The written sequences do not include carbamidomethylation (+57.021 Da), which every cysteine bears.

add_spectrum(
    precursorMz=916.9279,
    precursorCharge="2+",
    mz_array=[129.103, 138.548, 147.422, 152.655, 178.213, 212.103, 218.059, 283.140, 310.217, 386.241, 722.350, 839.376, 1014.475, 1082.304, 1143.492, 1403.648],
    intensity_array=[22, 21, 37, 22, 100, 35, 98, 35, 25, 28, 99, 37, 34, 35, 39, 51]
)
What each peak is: y6 722.350, y9 1143.492, y11 1403.648, b2 218.059
Hits:
* GCIVFLEYEPASYER (highly likely)
Modifications: only the fixed ones | Elemental formula: C83H121N19O26S | Precursor mass error: -2.1 ppm | Backbone bonds with an ion: 4 of 14 | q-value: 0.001 | Organism: Trichoplusia ni | Neutral mass: 1831.841 Da | Order not shown by the fragments: G1-C2, I3-V4, F5-L6, E7-E9, P10-R15

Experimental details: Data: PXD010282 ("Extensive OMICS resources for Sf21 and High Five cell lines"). Species in the dataset: Spodoptera frugiperda and Trichoplusia ni. Sample details: strain: High Five; material: cells; extract: tryptic peptides, high pH reversed-phase prefractionated; method: MaxQuant Andromeda peak list, HCD FTMS. Digestion of the proteins employed trypsin. Multiply charged fragments may be listed at their singly charged m/z, since the data were charge-deconvoluted.